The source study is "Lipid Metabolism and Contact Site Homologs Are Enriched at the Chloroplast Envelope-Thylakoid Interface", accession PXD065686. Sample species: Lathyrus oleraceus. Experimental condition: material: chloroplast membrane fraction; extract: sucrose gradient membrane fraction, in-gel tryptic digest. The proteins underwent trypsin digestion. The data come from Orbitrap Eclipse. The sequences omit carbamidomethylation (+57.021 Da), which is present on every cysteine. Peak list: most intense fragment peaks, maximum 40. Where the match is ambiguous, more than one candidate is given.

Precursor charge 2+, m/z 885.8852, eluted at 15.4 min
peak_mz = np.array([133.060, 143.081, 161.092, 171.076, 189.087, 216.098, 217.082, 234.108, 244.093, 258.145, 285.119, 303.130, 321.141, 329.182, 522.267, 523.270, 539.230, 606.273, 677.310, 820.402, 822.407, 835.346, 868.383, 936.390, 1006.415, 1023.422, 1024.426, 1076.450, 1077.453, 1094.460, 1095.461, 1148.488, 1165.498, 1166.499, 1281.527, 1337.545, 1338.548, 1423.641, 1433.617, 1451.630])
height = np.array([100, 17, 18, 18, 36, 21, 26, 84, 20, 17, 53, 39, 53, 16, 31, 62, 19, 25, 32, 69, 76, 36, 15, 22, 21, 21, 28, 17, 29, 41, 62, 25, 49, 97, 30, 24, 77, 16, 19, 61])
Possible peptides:
1. KDQSSSSDTSAAN[Deamidated]GISTN	very likely
Mods: deamidation on N13; Chemical formula: C67H111N21O35; Bond coverage: 9 of 17; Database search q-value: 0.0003; Protein: DUF7733 domain-containing protein (KIW84_076359, A0A9D4VWC8); Residues: 206-223; Residues whose order the peaks leave open: K1-D8, N13-G14
Peak annotations: [(133.060, "y1"), (143.081, "int(AA)"), (161.092, "int(TS-CO)"), (171.076, "int(TS-H2O)"), (189.087, "int(TS)"), (216.098, "y2-H2O"), (217.082, "y2-NH3"), (234.108, "y2"), (244.093, "int(DQ)"), (258.145, "int(GIS)"), (303.130, "y3-H2O"), (321.141, "y3"), (606.273, "y6"), (677.310, "y7"), (835.346, "b8"), (936.390, "b9"), (1023.422, "b10"), (1076.450, "b11-H2O"), (1094.460, "b11"), (1165.498, "b12"), (1337.545, "b14")]